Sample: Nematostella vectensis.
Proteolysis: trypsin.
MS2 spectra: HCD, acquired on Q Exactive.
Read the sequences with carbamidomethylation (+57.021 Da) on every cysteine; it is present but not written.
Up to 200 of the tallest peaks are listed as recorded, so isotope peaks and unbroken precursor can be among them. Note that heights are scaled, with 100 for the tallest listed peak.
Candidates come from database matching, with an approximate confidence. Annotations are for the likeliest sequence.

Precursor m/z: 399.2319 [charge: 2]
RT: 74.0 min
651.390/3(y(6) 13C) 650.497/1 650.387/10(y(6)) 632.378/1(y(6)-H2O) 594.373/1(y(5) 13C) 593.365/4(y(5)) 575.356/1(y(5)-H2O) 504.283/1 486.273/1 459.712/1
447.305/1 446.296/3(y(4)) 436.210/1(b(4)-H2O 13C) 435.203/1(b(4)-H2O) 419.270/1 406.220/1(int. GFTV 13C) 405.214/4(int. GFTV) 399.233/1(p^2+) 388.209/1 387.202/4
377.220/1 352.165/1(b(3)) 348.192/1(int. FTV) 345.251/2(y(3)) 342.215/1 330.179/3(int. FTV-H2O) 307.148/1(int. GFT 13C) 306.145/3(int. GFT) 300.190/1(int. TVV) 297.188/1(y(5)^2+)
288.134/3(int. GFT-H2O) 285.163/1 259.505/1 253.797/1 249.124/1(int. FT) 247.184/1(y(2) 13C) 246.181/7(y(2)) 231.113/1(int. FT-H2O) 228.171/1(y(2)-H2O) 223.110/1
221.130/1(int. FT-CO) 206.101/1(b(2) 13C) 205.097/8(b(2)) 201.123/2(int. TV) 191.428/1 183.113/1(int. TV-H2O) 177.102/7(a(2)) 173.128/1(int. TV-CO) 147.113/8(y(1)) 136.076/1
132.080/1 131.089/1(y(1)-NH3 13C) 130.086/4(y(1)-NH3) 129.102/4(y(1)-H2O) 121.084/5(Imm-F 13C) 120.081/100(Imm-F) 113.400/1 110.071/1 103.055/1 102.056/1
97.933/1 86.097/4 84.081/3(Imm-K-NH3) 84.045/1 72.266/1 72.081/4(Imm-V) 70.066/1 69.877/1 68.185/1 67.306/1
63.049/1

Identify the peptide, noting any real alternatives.
FGFTVVK [98%]

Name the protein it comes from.
Piwi1 (A0A286RTH9), residues 745 to 751 (not unique: other genes encoding it, 1).

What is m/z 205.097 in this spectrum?
Assignment for m/z 205.097: b(2), i.e. the first 2 residues (FG), charge 1+.